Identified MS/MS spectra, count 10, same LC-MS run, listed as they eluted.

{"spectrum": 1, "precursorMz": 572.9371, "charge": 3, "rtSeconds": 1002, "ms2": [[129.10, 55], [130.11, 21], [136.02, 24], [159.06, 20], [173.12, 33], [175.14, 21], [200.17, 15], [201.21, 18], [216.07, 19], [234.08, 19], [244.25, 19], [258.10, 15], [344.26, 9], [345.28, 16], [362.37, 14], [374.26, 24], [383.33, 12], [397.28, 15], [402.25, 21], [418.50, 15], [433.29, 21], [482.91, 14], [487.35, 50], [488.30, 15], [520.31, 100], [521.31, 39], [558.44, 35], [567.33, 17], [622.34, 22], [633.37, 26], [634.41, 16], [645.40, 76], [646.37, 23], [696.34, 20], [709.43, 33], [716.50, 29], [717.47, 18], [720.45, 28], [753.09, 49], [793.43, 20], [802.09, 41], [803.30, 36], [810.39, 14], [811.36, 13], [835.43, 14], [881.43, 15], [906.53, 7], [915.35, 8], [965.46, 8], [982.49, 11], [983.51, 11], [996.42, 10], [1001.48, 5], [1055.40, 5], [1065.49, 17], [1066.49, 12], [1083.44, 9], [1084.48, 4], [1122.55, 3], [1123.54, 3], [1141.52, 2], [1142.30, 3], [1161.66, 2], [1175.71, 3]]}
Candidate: QHELSESCSASALQAR - fairly confident, 90%
Peak annotations: y1 175.14, y4(2+) 244.25, y3 374.26, y8(2+) 402.25, y4 487.35, y4 M+1 488.30, y5 558.44, y6 645.40, y6 M+1 646.37, a6 696.34, y7 716.50, b7-H2O 793.43, y9 906.53, b9 1001.48, b10-NH3 1055.40, y11 1122.55, b11-H2O 1141.52

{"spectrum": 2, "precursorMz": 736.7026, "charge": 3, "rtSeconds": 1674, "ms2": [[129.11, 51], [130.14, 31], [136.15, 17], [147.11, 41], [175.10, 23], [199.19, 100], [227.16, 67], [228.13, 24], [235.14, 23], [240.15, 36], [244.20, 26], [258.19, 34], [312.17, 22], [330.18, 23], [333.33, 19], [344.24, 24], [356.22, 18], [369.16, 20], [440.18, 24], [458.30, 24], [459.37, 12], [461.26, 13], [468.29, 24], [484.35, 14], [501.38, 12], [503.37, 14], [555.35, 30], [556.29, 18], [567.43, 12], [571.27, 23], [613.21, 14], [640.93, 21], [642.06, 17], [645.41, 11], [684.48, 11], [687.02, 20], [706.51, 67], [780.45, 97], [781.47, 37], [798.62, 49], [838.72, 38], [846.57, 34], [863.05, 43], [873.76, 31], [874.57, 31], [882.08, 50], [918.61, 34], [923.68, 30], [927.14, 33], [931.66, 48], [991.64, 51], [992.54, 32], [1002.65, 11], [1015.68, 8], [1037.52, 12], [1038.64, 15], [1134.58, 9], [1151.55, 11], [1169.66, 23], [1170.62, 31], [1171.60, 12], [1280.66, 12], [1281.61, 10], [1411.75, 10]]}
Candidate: LLEQEALMEQQDPKSPSHK - confident, 99%
Peak annotations: y1-H2O 129.11, y1 147.11, a2 199.19, b2 227.16, b3 356.22, y4 468.29, b4 484.35, y5 555.35, y10-H2O(2+) 567.43, b5 613.21, y11(2+) 640.93, b6 684.48, y12(2+) 706.51, y7 780.45, y7 M+1 781.47, y14(2+) 798.62, y15(2+) 863.05, y16(2+) 927.14, y17(2+) 991.64, y10-NH3 1134.58, y10 1151.55, y11 1280.66, y11 M+1 1281.61, y12 1411.75

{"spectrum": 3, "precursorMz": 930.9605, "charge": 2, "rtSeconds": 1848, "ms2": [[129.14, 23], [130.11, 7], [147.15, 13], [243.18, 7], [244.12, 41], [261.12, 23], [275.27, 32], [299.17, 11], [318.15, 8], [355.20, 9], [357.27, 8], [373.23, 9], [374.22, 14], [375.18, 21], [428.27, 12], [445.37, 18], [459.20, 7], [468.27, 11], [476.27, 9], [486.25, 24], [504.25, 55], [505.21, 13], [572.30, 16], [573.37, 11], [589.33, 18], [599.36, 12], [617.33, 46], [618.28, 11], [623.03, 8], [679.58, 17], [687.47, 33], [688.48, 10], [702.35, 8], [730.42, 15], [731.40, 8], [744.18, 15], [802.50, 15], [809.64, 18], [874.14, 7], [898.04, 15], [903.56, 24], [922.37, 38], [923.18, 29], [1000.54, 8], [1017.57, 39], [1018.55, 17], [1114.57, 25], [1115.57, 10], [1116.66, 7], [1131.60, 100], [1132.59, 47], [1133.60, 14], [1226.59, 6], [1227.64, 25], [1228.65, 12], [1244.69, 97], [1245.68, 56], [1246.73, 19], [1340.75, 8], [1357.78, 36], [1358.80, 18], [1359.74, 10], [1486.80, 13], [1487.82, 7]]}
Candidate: EELQREGDCLDAKINK - fairly confident, 85% / something unlisted - doubtful, 15%
Peak annotations: y1-H2O 129.14, y1 147.15, y2-H2O 243.18, y2-NH3 244.12, y2 261.12, y3-NH3 357.27, y3 374.22, p-H2O(2+) 922.37

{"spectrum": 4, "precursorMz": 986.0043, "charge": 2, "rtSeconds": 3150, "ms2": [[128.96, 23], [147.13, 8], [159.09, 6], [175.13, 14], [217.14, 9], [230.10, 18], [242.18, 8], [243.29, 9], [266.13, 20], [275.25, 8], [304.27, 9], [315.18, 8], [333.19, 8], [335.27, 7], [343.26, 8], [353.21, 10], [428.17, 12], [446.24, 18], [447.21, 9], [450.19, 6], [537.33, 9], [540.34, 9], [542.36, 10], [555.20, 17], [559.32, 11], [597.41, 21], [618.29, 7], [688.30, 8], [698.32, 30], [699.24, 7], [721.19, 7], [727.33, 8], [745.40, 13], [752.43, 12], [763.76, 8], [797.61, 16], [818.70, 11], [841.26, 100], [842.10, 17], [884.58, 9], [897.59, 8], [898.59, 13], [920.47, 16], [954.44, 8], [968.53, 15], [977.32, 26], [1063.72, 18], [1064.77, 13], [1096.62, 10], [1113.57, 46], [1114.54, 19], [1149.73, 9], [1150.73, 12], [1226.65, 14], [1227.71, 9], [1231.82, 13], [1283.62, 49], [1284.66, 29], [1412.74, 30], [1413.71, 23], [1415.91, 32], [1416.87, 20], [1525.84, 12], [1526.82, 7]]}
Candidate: LCTQLEGLQSTVTGHVER - fairly confident, 90%
Peak annotations: y1 175.13, b2 217.14, y2 304.27, b4-H2O 428.17, b4 446.24, y4 540.34, b5-NH3 542.36, b5 559.32, y5 597.41, b6 688.30, y6 698.32, y6 M+1 699.24, b7-H2O 727.33, b7 745.40, y14(2+) 763.76, y8 898.59, y17-H2O(2+) 920.47, b9-H2O or y9-NH3 968.53, p-H2O(2+) 977.32, y10-NH3 1096.62, y10 1113.57, y10 M+1 1114.54, y11 1226.65, y11 M+1 1227.71, y12 1283.62, y12 M+1 1284.66, y13 1412.74, y14 1525.84, y14 M+1 1526.82

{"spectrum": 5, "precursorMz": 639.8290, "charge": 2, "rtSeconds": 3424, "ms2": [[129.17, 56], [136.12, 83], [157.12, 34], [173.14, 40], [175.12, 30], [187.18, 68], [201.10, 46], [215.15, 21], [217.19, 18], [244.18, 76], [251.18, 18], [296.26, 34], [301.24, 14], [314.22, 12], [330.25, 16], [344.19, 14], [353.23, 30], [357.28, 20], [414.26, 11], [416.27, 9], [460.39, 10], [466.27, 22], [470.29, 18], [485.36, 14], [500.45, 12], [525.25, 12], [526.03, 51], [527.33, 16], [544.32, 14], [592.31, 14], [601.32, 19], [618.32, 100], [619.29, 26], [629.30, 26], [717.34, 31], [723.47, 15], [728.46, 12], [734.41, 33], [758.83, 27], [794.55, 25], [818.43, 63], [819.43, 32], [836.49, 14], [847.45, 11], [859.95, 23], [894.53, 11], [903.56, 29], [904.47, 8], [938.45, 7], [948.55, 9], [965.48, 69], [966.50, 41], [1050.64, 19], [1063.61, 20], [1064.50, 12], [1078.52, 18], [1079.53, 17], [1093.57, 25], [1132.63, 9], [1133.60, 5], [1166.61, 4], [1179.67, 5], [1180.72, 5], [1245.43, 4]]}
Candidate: VTIFTVPENCR - fairly confident, 90%
Peak annotations: y1-H2O 157.12, a2 173.14, y1 175.12, b2 201.10, b3-H2O 296.26, b3 314.22, b5-H2O 544.32, y5 618.32, y5 M+1 619.29, y6 717.34, y7 818.43, y7 M+1 819.43, y8 965.48, y8 M+1 966.50, y9 1078.52, y10 1179.67

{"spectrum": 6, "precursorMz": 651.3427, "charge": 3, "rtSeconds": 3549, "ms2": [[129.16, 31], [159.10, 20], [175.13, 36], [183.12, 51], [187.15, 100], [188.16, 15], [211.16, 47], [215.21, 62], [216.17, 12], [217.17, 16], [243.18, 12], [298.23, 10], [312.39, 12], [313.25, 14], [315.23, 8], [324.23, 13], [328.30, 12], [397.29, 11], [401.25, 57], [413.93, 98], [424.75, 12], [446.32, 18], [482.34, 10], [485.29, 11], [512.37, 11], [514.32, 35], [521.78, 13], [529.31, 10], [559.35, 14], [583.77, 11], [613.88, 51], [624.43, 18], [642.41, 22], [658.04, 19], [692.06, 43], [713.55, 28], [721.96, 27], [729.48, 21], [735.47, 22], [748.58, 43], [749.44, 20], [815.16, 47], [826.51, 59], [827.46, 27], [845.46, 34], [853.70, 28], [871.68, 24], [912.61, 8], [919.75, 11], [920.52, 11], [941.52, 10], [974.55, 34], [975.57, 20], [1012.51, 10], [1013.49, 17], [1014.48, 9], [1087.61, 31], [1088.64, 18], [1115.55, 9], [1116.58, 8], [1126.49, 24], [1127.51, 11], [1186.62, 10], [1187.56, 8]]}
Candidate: LPLWQQACADPSKIPER - fairly confident, 90%
Peak annotations: immonium W 159.10, y1 175.13, a2 183.12, b2 211.16, b3 324.23, y3 401.25, y7(2+) 413.93, a4 482.34, y4 514.32, y16(3+) 613.88, y5-H2O 624.43, y5 642.41, y12(2+) 658.04, y13(2+) 721.96, y6 729.48, y14(2+) 815.16, y7 826.51, y7 M+1 827.46, y15(2+) 871.68, y8 941.52, y9 1012.51, y10 1115.55, b10 1126.49, b10 M+1 1127.51, y11 1186.62, y11 M+1 1187.56

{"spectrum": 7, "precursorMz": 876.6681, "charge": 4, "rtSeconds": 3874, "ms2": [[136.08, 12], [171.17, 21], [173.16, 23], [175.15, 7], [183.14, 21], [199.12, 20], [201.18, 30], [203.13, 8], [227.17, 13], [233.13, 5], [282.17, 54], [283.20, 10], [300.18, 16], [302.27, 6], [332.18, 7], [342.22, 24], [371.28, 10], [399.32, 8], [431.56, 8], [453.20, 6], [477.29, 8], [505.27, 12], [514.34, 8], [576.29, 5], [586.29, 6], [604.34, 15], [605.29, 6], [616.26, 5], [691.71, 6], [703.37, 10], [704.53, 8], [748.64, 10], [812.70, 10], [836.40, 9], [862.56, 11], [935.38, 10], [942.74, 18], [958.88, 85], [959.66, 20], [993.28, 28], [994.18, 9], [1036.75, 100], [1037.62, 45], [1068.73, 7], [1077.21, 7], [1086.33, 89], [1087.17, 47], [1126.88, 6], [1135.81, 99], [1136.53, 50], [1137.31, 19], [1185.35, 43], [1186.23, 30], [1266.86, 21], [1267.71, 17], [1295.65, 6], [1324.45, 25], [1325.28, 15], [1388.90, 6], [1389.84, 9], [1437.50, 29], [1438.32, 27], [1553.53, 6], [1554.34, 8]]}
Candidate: VTVVCEPEDYVVVSTEMQSSESKDTSLETRR - fairly confident, 90%
Peak annotations: immonium Y 136.08, a2 173.16, y1 175.15, b2-H2O 183.14, b2 201.18, b3-H2O 282.17, b3 300.18, a4 371.28, b4 399.32, y18(3+) 691.71, y13(2+) 748.64, y14(2+) 812.70, y7 862.56, y16(2+) 942.74, y25(3+) 958.88, y17(2+) 993.28, y18(2+) 1036.75, y19-H2O(2+) 1077.21, y19(2+) 1086.33, y20(2+) or y30(3+) 1135.81, y21(2+) 1185.35, y22(2+) 1266.86, y23(2+) 1324.45, y24(2+) 1388.90, y25(2+) 1437.50, y27(2+) 1553.53

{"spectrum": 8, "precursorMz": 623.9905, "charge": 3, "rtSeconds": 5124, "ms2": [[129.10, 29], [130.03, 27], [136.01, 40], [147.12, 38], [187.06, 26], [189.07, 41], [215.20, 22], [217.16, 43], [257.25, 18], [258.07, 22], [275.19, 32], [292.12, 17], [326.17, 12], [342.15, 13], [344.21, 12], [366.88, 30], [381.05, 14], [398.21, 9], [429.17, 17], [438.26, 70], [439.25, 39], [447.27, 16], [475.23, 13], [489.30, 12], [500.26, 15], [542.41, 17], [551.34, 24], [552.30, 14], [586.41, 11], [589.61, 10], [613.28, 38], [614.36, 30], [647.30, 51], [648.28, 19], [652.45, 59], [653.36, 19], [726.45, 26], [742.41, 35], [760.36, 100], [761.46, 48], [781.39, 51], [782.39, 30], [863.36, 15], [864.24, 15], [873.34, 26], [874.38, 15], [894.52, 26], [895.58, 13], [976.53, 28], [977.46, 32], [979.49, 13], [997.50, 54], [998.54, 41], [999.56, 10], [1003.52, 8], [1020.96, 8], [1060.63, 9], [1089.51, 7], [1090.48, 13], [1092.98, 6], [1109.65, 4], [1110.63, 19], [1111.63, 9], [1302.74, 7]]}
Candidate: FGHGTFLLCLETIYQK - fairly confident, 90%
Peak annotations: y1-H2O 129.10, immonium Y 136.01, y1 147.12, b2-H2O 187.06, y2-H2O 257.25, y2-NH3 258.07, y2 275.19, b3 342.15, y3 438.26, b5 500.26, y4 551.34, b6 647.30, b6 M+1 648.28, y5 652.45, y5 M+1 653.36, b7-H2O 742.41, b7 760.36, b7 M+1 761.46, y6 781.39, y6 M+1 782.39, b8 873.34, b8 M+1 874.38, y7 894.52, y7 M+1 895.58, b9 976.53, y8-H2O 979.49, y8 997.50, y8 M+1 998.54, b10 1089.51, y9 1110.63, y9 M+1 1111.63

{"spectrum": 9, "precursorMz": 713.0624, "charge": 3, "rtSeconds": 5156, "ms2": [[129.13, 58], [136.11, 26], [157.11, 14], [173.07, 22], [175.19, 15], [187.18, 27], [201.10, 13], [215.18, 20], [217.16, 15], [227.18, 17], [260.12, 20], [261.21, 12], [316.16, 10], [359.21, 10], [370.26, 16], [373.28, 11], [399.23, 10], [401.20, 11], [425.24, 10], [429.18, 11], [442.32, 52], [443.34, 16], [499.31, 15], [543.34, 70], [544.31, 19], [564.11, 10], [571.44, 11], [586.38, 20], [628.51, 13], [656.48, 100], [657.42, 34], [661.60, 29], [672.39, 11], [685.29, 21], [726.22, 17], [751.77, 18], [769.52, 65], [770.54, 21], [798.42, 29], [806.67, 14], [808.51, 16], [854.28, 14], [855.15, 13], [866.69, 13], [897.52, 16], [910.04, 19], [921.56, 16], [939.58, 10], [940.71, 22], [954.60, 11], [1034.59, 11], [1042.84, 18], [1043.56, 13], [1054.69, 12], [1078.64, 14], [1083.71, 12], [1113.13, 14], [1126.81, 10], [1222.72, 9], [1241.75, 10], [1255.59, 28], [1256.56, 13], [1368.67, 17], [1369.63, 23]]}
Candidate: KQLPDCIVGEDGLILTPLGR - fairly confident, 90%
Peak annotations: b2(2+) 129.13, y1-H2O 157.11, y1 175.19, b3 370.26, y4-NH3 425.24, y4 442.32, y4 M+1 443.34, y5 543.34, y5 M+1 544.31, b12(2+) 628.51, y6 656.48, y6 M+1 657.42, b6 or b13(2+) 685.29, y7 769.52, y7 M+1 770.54, b7 798.42, b8 897.52, y9-H2O 921.56, y9 939.58, b9 954.60, y10 1054.69, y12-H2O 1222.72, b12 1255.59, b12 M+1 1256.56, b13 1368.67

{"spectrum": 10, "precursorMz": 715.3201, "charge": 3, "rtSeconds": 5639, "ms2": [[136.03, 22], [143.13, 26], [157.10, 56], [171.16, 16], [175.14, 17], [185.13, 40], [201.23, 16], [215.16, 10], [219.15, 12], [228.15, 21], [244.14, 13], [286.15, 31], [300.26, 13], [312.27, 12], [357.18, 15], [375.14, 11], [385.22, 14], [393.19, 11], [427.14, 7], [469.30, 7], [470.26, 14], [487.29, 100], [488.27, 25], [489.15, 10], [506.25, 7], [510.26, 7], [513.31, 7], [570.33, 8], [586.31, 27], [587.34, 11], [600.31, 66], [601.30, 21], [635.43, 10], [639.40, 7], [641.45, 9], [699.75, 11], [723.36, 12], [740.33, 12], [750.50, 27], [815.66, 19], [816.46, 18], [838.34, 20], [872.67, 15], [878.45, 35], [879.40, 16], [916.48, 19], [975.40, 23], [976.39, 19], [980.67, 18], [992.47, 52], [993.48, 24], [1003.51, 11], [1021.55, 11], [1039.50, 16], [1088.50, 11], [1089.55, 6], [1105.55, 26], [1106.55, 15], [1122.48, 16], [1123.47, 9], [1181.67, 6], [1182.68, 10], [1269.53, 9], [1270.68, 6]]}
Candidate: ALESLMTEFFHDCTTNER - fairly confident, 90%
Peak annotations: a2 or y1-H2O 157.10, y1 175.14, b2 185.13, a3 286.15, y9(3+) 375.14, y10(2+) 635.43, y11(2+) 699.75, y6 723.36, y12(2+) 750.50, y7 838.34, y14(2+) 872.67, y8 975.40, y16(2+) 980.67, y9 1122.48, y9 M+1 1123.47, y10 1269.53, y10 M+1 1270.68

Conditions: The biological material was derived from Homo sapiens. Recorded for this sample: strain: HEK; material: cell lysate; extract: GFP-Trap immunoprecipitation, on-bead trypsin/LysC digest; time: 2 days after transfection. Enzyme used for proteolysis: trypsin. Instrument = Orbitrap Fusion; fragmentation = HCD. Fragment masses are of low resolution, good to about 0.5 m/z.